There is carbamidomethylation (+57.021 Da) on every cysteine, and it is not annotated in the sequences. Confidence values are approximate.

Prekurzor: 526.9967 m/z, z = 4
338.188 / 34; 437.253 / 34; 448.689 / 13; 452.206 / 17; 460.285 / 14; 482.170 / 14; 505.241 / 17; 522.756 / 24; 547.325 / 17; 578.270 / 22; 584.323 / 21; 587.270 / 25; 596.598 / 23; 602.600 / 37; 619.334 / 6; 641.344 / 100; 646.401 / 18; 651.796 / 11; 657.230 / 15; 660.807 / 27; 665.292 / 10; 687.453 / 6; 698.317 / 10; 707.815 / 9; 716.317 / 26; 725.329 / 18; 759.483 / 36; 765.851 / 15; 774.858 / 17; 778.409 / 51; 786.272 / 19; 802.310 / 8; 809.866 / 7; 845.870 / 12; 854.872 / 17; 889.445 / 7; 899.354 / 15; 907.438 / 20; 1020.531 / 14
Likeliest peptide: WIPCVEFELEHGFVYR with an aluminium ion in place of three protons (+23.958 Da) (unlocalised)
Conf.: strong
Precursor neutral mass: 2103.958 Da
Assigned peaks: y(2) at 338.19, y(3) at 437.25, y(14)++++ at 452.21, y(9)-H2O++ at 578.27, y(4) at 584.32, y(9)++ at 587.27, y(14)+++ at 602.60, y(5) at 641.34, y(10)-H2O++ at 651.80, y(10)++ at 660.81, y(11)-H2O++ at 716.32, y(11)++ at 725.33, y(12)-H2O++ at 765.85, y(12)++ at 774.86, y(6) at 778.41, int(PCVEFE[+23.9581]) at 786.27, y(13)-H2O++ at 845.87, y(13)++ at 854.87, y(7)-H2O at 889.45, y(7) at 907.44, y(8) at 1020.53

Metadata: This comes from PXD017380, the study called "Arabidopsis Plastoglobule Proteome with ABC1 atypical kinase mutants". Organism(s): Arabidopsis thaliana. The sample: strain: Col-0; time: 2.5 weeks growth; medium: soil, 16 hour photoperiod. Cleavage enzyme: trypsin. Run on Q Exactive.